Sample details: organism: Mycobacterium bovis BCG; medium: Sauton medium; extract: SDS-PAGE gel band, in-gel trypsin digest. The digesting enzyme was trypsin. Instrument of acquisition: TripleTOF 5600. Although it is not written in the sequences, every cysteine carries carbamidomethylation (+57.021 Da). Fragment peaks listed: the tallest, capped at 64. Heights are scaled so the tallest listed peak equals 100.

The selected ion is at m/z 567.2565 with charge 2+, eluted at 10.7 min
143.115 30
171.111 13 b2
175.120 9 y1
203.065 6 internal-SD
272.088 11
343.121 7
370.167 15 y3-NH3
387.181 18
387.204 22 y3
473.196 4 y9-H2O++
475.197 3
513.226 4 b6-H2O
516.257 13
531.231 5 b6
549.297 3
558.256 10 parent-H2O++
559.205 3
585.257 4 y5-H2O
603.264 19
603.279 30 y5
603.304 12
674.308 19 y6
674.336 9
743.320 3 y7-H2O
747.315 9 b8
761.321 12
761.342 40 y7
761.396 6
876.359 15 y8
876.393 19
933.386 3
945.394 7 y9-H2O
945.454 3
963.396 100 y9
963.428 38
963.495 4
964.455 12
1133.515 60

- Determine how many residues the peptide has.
  A total of 11 residues.

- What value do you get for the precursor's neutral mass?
  It comes to 1132.498 Da, via (m/z − 1.00728) × 2.

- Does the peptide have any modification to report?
  None to report.

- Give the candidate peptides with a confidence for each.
  1. AVSDSASEPDR 99%